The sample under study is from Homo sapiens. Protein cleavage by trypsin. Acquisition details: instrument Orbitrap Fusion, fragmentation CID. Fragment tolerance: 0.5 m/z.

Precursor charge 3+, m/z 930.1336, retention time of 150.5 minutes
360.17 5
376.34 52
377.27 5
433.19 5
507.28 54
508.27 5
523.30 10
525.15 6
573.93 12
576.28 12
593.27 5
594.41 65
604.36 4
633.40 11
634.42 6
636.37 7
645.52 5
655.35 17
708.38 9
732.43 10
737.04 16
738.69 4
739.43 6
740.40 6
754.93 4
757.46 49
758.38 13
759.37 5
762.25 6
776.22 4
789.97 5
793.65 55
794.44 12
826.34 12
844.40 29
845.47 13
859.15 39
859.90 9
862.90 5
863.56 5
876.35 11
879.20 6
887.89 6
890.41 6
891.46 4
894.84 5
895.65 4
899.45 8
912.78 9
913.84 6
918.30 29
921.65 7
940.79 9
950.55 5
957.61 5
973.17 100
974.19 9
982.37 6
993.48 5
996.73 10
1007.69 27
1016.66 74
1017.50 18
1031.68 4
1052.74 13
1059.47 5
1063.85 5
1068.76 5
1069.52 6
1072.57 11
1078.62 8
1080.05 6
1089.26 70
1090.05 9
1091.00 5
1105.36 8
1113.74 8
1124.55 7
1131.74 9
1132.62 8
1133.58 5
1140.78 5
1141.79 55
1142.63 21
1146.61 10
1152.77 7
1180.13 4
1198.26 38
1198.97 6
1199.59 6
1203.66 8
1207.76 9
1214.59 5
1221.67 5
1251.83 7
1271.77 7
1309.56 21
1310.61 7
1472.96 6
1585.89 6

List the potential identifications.
#1 (tmt)-AEDYPIDLYYLMDLSYSMK(tmt) - confident, 99%

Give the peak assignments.
b14 2+ 973.17; b15 2+ 1016.66; b16-H2O 2+ 1089.26; y3 594.41; b11 2+ 793.65; b17 2+ 1141.79; y2 507.28; y1 376.34; y4 757.46; b12 2+ 859.15; b18-H2O 2+ 1198.26; b6 918.30; y5 844.40; b15-H2O 2+ 1007.69; b9 1309.56; b9 2+ 655.35; b10 2+ 737.04; y4 iso1 758.38; y5 iso1 845.47; y5-H2O 826.34; y3-H2O 576.28; b8 2+ 573.93; y7 1072.57; b8 1146.61; b4 708.38; y8 1203.66; b9 iso1 1310.61; b11 1585.89; y4-H2O 739.43; y2 iso1 508.27; y6 957.61; y1 iso1 377.27; y17 2+ 1180.13

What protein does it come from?
Integrin beta-1 (ITGB1, P05556), residues 138 to 156.